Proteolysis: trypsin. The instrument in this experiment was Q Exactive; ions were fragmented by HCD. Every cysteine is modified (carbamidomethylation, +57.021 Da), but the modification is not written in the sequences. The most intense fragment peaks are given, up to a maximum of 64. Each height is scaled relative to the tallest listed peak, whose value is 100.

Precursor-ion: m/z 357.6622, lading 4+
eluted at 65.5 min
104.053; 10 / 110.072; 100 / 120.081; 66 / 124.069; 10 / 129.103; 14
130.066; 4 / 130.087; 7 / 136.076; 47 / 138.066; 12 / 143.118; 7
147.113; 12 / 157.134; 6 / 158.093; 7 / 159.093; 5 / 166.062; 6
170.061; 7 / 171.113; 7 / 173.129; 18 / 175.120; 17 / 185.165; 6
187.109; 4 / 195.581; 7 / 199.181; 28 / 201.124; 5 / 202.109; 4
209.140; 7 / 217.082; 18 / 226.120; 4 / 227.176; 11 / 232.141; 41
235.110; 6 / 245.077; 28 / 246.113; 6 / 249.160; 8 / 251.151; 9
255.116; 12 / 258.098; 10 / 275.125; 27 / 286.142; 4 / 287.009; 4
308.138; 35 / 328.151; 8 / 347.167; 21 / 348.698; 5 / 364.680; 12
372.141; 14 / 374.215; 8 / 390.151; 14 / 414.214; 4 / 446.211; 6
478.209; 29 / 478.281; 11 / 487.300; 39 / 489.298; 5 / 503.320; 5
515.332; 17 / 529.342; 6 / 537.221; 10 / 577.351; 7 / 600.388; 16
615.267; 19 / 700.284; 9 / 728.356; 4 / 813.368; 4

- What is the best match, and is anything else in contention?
  #1 HHDFYLHMDGR: very high

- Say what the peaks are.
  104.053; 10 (Imm-M) / 110.072; 100 (Imm-H) / 120.081; 66 (Imm-F) / 124.069; 10 (unassigned) / 129.103; 14 (unassigned)
130.066; 4 (unassigned) / 130.087; 7 (unassigned) / 136.076; 47 (Imm-Y) / 138.066; 12 (b2++) / 143.118; 7 (unassigned)
147.113; 12 (unassigned) / 157.134; 6 (unassigned) / 158.093; 7 (y1-NH3+) / 159.093; 5 (unassigned) / 166.062; 6 (unassigned)
170.061; 7 (unassigned) / 171.113; 7 (unassigned) / 173.129; 18 (unassigned) / 175.120; 17 (y1+) / 185.165; 6 (unassigned)
187.109; 4 (unassigned) / 195.581; 7 (b3++) / 199.181; 28 (unassigned) / 201.124; 5 (unassigned) / 202.109; 4 (unassigned)
209.140; 7 (unassigned) / 217.082; 18 (unassigned) / 226.120; 4 (unassigned) / 227.176; 11 (unassigned) / 232.141; 41 (y2+)
235.110; 6 (unassigned) / 245.077; 28 (unassigned) / 246.113; 6 (unassigned) / 249.160; 8 (unassigned) / 251.151; 9 (int LH)
255.116; 12 (unassigned) / 258.098; 10 (unassigned) / 275.125; 27 (b2+) / 286.142; 4 (unassigned) / 287.009; 4 (unassigned)
308.138; 35 (y5++) / 328.151; 8 (unassigned) / 347.167; 21 (y3+) / 348.698; 5 (unassigned) / 364.680; 12 (y6++)
372.141; 14 (b3-H2O+) / 374.215; 8 (unassigned) / 390.151; 14 (b3+) / 414.214; 4 (int YLH) / 446.211; 6 (y7++)
478.209; 29 (y4+) / 478.281; 11 (unassigned) / 487.300; 39 (unassigned) / 489.298; 5 (unassigned) / 503.320; 5 (unassigned)
515.332; 17 (unassigned) / 529.342; 6 (unassigned) / 537.221; 10 (b4+) / 577.351; 7 (unassigned) / 600.388; 16 (unassigned)
615.267; 19 (y5+) / 700.284; 9 (b5+) / 728.356; 4 (y6+) / 813.368; 4 (b6+)

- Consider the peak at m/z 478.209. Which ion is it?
  The peak at m/z 478.209 comes from y4+, that is, the last 4 residues (MDGR), charge 1+.